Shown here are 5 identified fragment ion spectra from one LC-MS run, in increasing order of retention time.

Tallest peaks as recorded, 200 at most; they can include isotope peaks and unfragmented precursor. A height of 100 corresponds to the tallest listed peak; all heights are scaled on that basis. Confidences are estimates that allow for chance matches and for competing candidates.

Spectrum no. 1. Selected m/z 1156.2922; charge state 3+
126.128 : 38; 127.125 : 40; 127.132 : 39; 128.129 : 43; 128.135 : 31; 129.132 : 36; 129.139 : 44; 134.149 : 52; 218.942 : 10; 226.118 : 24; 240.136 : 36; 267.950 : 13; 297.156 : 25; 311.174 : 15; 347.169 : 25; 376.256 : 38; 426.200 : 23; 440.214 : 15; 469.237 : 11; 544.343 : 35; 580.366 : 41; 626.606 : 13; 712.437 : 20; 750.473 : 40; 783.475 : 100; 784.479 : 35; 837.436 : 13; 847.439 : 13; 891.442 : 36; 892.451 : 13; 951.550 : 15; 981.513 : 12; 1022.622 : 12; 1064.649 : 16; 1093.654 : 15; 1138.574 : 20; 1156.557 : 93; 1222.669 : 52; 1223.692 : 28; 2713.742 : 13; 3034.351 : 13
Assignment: [TMTpro]-APAPAAPAAAEPQAEAPAAAASSEQSVAVK[TMTpro]E, probability 0.90
Precursor mass error: +9.0 ppm
Backbone bonds with an ion: 11 of 30
Marked peaks:
ion	m/z
b6	783.475
tag reporter	134.149
b11	1222.669
tag reporter	129.139
tag reporter	128.129
y2	580.366
y4	750.473
tag reporter	127.125
tag reporter	127.132
tag reporter	126.128
b1	376.256
internal-APA	240.136
tag reporter	129.132
b3	544.343
b6 isotope	784.479
tag reporter	128.135
internal-PQA	297.156
internal-PQ	226.118
internal-AEPQ	426.200
b5	712.437
y7	1064.649
internal-APAA	311.174
b8	951.550
internal-PAAAE	440.214
b10	1093.654
b9	1022.622

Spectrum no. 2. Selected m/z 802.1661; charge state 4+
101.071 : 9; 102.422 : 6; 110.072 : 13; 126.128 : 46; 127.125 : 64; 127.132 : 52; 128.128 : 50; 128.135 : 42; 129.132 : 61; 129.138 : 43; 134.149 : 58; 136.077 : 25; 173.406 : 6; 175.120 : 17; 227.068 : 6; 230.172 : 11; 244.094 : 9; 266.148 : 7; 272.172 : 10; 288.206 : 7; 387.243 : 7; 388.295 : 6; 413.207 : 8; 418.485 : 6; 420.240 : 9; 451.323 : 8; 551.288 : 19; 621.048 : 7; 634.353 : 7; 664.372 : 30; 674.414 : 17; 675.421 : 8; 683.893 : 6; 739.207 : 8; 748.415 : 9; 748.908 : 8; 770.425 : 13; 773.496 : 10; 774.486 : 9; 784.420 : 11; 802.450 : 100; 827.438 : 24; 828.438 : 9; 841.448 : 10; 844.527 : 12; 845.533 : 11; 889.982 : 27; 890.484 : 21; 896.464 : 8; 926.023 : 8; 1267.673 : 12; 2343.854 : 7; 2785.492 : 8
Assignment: [TMTpro]-DMLYSAQDQAPSVEVTDEDTVK[TMTpro]R, probability 0.90
Precursor mass error: +7.7 ppm
Backbone bonds with an ion: 10 of 22
Marked peaks:
ion	m/z
tag reporter	127.125
tag reporter	129.132
tag reporter	134.149
tag reporter	127.132
tag reporter	128.128
tag reporter	126.128
tag reporter	129.138
tag reporter	128.135
b3	664.372
y13++	889.982
imm Y	136.077
b4	827.438
y13++ isotope	890.484
b2	551.288
y1	175.120
y8	1267.673
y12++	841.448
internal-QD	244.094
y10++	748.415
b4 isotope	828.438
imm Q	101.071
b1	420.240
b5-H2O	896.464
internal-PSVE	413.207
y8++	634.353
y9++	683.893

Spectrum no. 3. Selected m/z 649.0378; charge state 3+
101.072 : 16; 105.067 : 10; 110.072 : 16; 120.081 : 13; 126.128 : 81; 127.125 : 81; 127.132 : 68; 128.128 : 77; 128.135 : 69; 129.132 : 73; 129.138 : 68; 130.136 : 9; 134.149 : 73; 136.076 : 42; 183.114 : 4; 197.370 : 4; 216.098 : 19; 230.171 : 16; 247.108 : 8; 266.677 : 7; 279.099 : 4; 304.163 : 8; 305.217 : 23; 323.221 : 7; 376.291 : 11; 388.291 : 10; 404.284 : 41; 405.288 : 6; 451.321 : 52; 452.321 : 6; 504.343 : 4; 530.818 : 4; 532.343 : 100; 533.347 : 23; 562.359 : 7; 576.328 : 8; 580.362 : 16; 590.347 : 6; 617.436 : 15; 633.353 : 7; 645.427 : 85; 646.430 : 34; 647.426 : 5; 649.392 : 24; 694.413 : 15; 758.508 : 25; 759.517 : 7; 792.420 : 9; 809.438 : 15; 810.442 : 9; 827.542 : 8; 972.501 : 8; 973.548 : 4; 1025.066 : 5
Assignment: [TMTpro]-VQLLSQYDNEK[TMTpro], probability 0.99
Precursor mass error: +5.3 ppm
Backbone bonds with an ion: 9 of 10
Marked peaks:
ion	m/z
b2	532.343
b3	645.427
tag reporter	126.128
tag reporter	127.125
tag reporter	128.128
tag reporter	129.132
tag reporter	134.149
tag reporter	128.135
tag reporter	127.132
tag reporter	129.138
y1	451.321
imm Y	136.076
b1	404.284
b3 isotope	646.430
b4	758.508
tag ion	305.217
b2 isotope	533.347
internal-SQ	216.098
imm Q	101.072
y2	580.362
a3	617.436
y4	809.438
y3	694.413
a1	376.291
y4 isotope	810.442
tag reporter	130.136
y5	972.501
b5-H2O	827.542
b4 isotope	759.517
y2-H2O	562.359
b1 isotope	405.288
y1 isotope	452.321
internal-YD	279.099
a2	504.343

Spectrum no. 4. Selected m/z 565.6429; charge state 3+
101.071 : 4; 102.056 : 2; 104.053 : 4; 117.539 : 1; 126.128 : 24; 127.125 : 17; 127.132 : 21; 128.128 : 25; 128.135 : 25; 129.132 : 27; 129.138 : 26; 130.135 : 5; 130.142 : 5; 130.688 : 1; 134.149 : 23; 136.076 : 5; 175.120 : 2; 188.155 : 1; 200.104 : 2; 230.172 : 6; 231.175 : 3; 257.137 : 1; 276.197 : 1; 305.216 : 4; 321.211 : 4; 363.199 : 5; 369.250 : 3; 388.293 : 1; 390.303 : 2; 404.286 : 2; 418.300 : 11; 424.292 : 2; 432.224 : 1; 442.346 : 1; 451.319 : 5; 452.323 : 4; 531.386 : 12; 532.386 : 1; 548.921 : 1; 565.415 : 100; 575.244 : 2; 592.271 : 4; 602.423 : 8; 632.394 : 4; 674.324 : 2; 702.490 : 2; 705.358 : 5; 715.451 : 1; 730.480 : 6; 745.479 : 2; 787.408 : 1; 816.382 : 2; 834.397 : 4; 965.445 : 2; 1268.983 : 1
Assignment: [TMTpro]-LLAQMEINDSTR, probability 0.99
Precursor mass error: +4.4 ppm
Backbone bonds with an ion: 9 of 11
Marked peaks:
ion	m/z
tag reporter	129.132
tag reporter	129.138
tag reporter	128.135
tag reporter	128.128
tag reporter	126.128
tag reporter	134.149
tag reporter	127.132
tag reporter	127.125
b2	531.386
b1	418.300
b3	602.423
b4	730.480
tag reporter	130.135
y3	363.199
tag reporter	130.142
y6	705.358
tag ion	305.216
y5	592.271
imm Q	101.071
y7	834.397
imm M	104.053
imm E	102.056
y1	175.120
y8	965.445
a1	390.303
a4	702.490
y5-NH3	575.244
y7-H2O	816.382
internal-AQ	200.104
b2 isotope	532.386

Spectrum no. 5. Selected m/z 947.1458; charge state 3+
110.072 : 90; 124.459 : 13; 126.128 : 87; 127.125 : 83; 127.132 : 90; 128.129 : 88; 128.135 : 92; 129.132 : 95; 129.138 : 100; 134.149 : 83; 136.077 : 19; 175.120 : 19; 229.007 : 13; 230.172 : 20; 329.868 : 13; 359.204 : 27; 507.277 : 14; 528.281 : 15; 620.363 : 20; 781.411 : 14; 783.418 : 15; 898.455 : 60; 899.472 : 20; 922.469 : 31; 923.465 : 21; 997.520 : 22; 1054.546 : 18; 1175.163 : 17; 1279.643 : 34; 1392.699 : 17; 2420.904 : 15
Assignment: [TMTpro]-SDIYDVGAGQHLELDYASLEPSR, probability 0.90
Precursor mass error: +5.6 ppm
Backbone bonds with an ion: 10 of 22
Marked peaks:
ion	m/z
tag reporter	129.138
tag reporter	129.132
tag reporter	128.135
tag reporter	127.132
imm H	110.072
tag reporter	128.129
tag reporter	126.128
tag reporter	134.149
tag reporter	127.125
b5	898.455
y8	922.469
y3	359.204
b6	997.520
y8 isotope	923.465
b3	620.363
imm Y	136.077
y1	175.120
b7	1054.546
y12	1392.699
b4	783.418
b2	507.277

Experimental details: Sample source (organism): Mus musculus. The digest was prepared with trypsin. Instrument for these spectra: Orbitrap Fusion Lumos.